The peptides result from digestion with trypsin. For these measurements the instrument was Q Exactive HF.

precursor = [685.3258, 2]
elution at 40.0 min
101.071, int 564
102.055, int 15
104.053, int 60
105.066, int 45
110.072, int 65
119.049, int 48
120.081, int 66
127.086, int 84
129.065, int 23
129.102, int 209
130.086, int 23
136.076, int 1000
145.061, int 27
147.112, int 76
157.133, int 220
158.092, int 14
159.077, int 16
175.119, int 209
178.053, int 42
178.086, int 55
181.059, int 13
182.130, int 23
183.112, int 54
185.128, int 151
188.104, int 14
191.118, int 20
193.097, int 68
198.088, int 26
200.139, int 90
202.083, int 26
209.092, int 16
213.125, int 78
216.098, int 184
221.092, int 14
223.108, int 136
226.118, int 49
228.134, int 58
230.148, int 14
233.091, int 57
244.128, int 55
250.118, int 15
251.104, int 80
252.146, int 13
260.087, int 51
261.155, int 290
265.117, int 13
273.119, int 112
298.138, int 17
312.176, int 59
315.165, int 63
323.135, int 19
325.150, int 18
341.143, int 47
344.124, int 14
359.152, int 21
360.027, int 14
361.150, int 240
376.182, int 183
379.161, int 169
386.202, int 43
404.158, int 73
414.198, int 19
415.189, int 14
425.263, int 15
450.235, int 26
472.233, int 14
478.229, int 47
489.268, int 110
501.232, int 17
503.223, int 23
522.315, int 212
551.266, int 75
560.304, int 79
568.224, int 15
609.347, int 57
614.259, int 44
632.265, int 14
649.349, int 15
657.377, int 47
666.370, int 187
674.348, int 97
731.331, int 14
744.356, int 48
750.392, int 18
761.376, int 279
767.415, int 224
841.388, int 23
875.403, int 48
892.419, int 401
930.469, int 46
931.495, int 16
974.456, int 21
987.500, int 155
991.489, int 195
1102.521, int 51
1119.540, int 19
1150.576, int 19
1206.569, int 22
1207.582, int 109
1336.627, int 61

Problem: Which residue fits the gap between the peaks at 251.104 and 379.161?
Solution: The gap amounts to 128.057; the matching residue is glutamine (Q) at residue mass 128.059.

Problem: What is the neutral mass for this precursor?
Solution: Multiplying (m/z − 1.00728) by 2 gives a neutral mass of 1368.637 Da.

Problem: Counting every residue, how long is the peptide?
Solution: Peptide length = 12 residues.

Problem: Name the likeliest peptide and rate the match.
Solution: YSQVMSNALDNK
Est. probability: 0.99

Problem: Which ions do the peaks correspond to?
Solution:
Q immonium 101.07
M immonium 104.05
y1-18 129.10
y1-17 130.09
Y immonium 136.08
y1 147.11
internal AL-28 157.13
internal AL 185.13
internal SQ-28 188.10
internal SQ-18 198.09
internal QV-28 200.14
internal SN 202.08
internal SQ 216.10
a2 223.11
internal QV 228.13
b2-18 233.09
y2-17 244.13
b2 251.10
y2 261.16
internal SNA 273.12
internal SQV 315.17
y3-17 359.15
b3-18 361.15
y3 376.18
b3 379.16
internal SNAL 386.20
internal MSNA 404.16
internal NALD 414.20
a4 450.24
y4-17 472.23
b4 478.23
y4 489.27
y10-18^2+ 551.27
y5 560.30
y6 674.35
y7-17 744.36
y7 761.38
y8-17 875.40
y8 892.42
y9-17 974.46
y9 991.49
y10-17 1102.52
y10 1119.54
y11 1206.57

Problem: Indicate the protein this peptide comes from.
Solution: Small ribosomal subunit protein uS13 (DPMN_152535, A0A9D4FJ26), residues 95 to 106.

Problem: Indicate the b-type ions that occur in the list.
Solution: b2, b3 and b4.

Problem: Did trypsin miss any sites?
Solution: Count: 0.

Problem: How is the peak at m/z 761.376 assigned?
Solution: m/z 761.376 is assigned as y7, that is, the last 7 residues (SNALDNK), charge 1+.